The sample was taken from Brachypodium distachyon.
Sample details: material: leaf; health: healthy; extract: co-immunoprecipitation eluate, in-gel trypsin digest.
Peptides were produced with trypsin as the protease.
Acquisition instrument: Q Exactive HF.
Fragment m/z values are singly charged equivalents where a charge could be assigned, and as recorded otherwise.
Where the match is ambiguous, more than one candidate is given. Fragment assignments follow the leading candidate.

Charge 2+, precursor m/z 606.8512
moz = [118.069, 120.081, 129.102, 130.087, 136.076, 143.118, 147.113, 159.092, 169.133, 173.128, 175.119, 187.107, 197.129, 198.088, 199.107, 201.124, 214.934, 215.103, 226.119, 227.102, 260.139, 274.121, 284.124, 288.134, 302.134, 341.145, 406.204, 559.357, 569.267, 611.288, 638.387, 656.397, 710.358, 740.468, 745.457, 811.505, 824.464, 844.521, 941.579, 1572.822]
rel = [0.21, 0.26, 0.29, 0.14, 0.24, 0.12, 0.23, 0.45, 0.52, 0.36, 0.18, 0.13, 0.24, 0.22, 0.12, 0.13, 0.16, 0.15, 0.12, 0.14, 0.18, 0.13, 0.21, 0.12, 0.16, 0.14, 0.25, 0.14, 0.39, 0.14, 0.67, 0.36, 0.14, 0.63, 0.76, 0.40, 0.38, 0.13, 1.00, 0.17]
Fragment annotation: {"y1 +R": 175.119, "y5": 559.357, "y7 +SV": 745.457, "y8 +V": 844.521, "y9 +P": 941.579}
Likeliest peptide: DGVPVSVSLLAR
Match confidence: very likely
Could also be: none
Formula: C53H93N15O17
Calculated monoisotopic mass: 1211.6874 Da
Precursor error: +0.4 ppm
Source protein: Amidase domain-containing protein (LOC100844843, I1J3T5)
Organism: Brachypodium distachyon
Stretches of unproven order: D1-V3, S6-V7, S8-A11